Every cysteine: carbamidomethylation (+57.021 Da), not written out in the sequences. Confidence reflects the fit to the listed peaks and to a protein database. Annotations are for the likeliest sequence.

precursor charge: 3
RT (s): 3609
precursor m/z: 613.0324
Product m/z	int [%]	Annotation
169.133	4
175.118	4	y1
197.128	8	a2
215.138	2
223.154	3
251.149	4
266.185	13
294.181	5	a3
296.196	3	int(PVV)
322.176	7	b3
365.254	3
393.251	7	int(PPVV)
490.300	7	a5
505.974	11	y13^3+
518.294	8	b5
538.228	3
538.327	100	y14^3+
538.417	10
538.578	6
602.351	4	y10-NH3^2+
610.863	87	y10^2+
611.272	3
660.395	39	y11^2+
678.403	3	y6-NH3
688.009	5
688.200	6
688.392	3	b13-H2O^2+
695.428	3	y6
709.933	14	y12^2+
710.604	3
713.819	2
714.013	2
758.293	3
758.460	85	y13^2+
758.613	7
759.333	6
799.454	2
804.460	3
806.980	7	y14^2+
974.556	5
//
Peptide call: [Gln->pyro-Glu]-QLPPVVPVSK[GG]PGPLRR (strong)
Chemical formula: C84H141N25O21
Precursor error: +1.1 ppm
Source protein: Telethonin (Tcap, O70548)
Neutral mass: 1836.075 Da
Residues whose order the peaks leave open: Q1-L2, P7-K10, P11-R15

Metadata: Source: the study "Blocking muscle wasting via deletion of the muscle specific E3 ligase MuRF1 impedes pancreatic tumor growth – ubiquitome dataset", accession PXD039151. The sample comes from Mus musculus. Sample conditions: material: tibialis anterior muscle (pooled); extract: diGly (K-ε-GG) ubiquitin remnant peptide enrichment. Proteins were subjected to digestion with trypsin. Tandem mass spectra were obtained on Orbitrap Fusion Lumos by means of HCD fragmentation.